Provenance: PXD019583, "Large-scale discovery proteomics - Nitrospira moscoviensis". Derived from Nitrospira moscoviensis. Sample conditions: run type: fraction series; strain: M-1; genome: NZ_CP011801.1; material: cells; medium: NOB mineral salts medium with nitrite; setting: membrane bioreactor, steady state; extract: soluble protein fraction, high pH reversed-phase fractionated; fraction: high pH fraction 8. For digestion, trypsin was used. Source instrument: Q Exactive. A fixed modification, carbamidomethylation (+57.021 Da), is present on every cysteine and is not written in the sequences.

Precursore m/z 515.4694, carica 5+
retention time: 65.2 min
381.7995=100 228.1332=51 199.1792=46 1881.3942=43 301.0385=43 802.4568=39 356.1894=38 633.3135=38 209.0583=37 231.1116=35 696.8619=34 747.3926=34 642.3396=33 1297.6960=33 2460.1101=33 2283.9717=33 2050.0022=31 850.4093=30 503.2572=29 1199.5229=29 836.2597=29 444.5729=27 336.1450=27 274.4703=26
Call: VQQFEADLLHYVQQHHPEVKK
Est. probability: 90%
Alternatives: none found
PTMs: none | Formula: C117H177N33O33 | Monoisotopic mass: 2572.3187 Da | Explained intensity: 20% | Backbone bonds with an ion: 5 of 20 | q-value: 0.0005 | Protein: ATP synthase subunit alpha (atpA, A0A0K2G725) | Protein's organism: Nitrospira moscoviensis | Measured neutral mass: 2572.311 Da | Order not shown by the fragments: V1-Q2, E5-H10, Y11-Q14, H15-K21
Fragment assignments: {"696.8619": "y11++", "228.1332": "b2", "356.1894": "b3", "503.2572": "b4", "850.4093": "b14++"}